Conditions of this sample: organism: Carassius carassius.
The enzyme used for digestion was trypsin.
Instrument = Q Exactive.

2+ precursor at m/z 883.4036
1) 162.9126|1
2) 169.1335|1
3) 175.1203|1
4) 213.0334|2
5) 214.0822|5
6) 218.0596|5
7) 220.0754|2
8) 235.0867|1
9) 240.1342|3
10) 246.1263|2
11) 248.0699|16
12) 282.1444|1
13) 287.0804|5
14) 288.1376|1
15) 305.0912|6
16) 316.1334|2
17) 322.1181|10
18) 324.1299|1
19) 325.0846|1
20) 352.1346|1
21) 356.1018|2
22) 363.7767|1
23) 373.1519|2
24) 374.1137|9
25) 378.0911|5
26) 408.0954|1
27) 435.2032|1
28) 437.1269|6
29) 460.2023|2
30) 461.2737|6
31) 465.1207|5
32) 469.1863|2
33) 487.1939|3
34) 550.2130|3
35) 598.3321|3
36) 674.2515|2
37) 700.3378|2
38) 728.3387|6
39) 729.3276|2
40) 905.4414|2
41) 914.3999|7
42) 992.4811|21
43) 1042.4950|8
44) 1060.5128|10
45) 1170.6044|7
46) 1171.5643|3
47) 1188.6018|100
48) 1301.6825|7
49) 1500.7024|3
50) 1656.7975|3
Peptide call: SC(+57.02)GC(+57.02)LPVSGSYHGEKK
Confidence in the match: very strong, 99%
Calculated mass: 1764.7923 Da; Backbone bonds with an ion: 8 of 15; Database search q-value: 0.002; Peptide ends: one end was not made by the enzyme; Stretches of unproven order: S1-C2, P6-V7, G9-Y11, G13-K16
Ion assignments:
218.0596 int C(+57.02)G
220.0754 a2
248.0699 b2
287.0804 b3-H2O
305.0912 b3
324.1299 int HGE
378.0911 int C(+57.02)GC(+57.02)
437.1269 a4
461.2737 y4
465.1207 b4
487.1939 int YHGE
598.3321 y5
905.4414 y8
992.4811 y9
1171.5643 y11-NH3
1188.6018 y11
1301.6825 y12